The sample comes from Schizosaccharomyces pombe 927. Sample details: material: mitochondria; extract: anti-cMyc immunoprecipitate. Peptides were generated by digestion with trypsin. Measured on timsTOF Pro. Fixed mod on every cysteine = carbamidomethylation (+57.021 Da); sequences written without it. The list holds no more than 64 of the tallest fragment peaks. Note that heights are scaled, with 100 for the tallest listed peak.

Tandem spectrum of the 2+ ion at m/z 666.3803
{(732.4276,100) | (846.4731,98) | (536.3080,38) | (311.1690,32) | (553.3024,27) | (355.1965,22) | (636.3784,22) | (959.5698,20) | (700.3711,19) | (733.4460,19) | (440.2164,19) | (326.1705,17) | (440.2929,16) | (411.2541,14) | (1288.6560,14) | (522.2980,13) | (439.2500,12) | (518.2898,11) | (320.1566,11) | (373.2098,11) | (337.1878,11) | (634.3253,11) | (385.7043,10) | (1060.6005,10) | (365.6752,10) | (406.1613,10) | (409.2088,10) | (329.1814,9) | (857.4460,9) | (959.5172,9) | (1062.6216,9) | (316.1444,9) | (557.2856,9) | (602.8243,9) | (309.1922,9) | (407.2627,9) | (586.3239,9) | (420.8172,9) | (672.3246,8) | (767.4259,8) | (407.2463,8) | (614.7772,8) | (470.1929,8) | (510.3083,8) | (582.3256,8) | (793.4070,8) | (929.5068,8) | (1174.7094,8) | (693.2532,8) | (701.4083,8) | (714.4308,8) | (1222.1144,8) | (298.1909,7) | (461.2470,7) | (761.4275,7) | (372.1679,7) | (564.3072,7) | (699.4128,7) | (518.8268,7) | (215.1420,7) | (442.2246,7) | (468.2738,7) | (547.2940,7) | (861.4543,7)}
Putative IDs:
1. GTLTINPVELFK (very high, 99%)
PTMs: none; Formula: C62H102N14O18; Theoretical neutral mass: 1330.7497 Da; Mass error: -2.7 ppm; Explained intensity: 49%; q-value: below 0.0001; Protein match: Siderophore iron transporter 1 (str1, O74395); Observed mass: 1330.746 Da
Fragment matches: internal NPV at 311.17, internal PVE at 326.17, internal TIN at 329.18, b4-18 at 355.20, b4 at 373.21, y3 at 407.26, internal NPVE at 440.22, b5-18 at 468.27, y4-18 at 518.29, y9-17^2 at 522.30, y4 at 536.31, b6-18 at 582.33, internal PVELF at 586.32, y6-18 at 714.43, y6 at 732.43, y7 at 846.47, y8 at 959.57, y9 at 1060.60